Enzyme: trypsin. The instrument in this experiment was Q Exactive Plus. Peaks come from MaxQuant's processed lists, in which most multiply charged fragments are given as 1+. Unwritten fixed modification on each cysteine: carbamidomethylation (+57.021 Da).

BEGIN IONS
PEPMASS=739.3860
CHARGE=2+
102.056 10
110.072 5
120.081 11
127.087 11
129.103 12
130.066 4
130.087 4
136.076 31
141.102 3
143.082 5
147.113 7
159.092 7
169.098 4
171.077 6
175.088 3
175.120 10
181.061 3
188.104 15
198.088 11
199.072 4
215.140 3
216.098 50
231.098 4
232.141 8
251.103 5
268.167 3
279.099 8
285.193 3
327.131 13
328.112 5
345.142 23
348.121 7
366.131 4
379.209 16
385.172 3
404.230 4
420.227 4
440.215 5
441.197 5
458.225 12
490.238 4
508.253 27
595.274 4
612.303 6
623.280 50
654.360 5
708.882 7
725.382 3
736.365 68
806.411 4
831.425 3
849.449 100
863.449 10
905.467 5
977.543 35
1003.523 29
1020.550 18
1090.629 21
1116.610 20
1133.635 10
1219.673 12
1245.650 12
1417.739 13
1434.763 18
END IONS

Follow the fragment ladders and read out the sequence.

Taking the precursor at m/z 739.3860 with its charge of 2+, we get a neutral mass of 1476.757 Da.

The y series is read from the C-terminus and starts from water plus a proton (19.018):
y1 175.120: +156.102 = R
y2 232.141: +57.021 = G
y3 379.209: +147.068 = F
y4 508.253: +129.044 = E
y5 623.280: +115.027 = D
y6 736.365: +113.085 = L/I
y7 849.449: +113.084 = L/I
y8 1020.550: +171.101 = K(+43.01)
y9 1133.635: +113.085 = L/I
Remaining mass between the last y ion and MH+: 344.13 = unidentified residues

The b-ion series, read from the N-terminus, with a start of 1.007 (one proton):
b2 216.098: +215.091 = a mass that would fit N + T, or Q + S
b3 345.142: +129.044 = E
b4 458.225: +113.083 = L/I

These steps get as far as <215.091>ELK(+43.01)LLDEFGR, leaving the gaps open. Leu and Ile weigh the same, so both are written L.

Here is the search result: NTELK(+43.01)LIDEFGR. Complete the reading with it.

215.091 Da is NT, whose residues add up to 215.091.
Its calculated mass is 1476.757 Da, and the precursor gives 1476.757.

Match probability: 0.90
Ion assignments: y1+ (175.12); y2+ (232.14); y3+ (379.21); y4+ (508.25); y5+ (623.28); y6+ (736.37); y7+ (849.45); y8+ (1020.55); y9+ (1133.64); b2+ (216.10); b3+ (345.14); b4+ (458.23); y4-H2O+ (490.24); y8-NH3+ (1003.52); y9-NH3+ (1116.61); y10-NH3+ (1245.65); b2-H2O+ (198.09); b2-NH3+ (199.07); b3-H2O+ (327.13); b3-NH3+ (328.11); b4-H2O+ (440.22); b4-NH3+ (441.20); b5-NH3+ (612.30); b6-NH3+ (725.38); a2+ (188.10); internal TE (231.10); internal LK(+43.01) (285.19); immonium E (102.06); immonium F (120.08)